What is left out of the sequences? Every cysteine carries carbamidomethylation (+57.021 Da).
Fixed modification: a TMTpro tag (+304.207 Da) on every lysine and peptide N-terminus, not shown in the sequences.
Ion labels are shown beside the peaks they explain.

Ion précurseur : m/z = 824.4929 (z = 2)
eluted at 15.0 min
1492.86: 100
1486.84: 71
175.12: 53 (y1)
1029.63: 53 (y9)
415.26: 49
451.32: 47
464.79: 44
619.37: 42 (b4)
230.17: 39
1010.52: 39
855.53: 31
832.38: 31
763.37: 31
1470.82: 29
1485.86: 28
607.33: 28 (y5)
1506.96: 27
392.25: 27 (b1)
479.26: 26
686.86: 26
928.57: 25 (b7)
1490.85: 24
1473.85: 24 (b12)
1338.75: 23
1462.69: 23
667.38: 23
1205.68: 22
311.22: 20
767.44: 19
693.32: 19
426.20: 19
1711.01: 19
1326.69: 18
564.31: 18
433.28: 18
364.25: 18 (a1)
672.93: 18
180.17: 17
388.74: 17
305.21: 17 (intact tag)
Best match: SGGLPLVLSMLTR
Confidence: 0.90
Bonds covered: 5 of 12
Residues the ladder does not order: G2-L4, P5-V7, S9-T12

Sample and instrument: Biological source: Homo sapiens. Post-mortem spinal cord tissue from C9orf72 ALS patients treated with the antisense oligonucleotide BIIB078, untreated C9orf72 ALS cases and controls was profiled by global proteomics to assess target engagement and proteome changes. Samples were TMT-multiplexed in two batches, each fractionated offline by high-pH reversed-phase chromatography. Sample conditions: run type: fraction series; material: spinal cord tissue; extract: high-pH reversed-phase peptide fraction; fraction: 49. The enzyme used for digestion was trypsin. Instrument: Orbitrap Astral (fragmentation by HCD).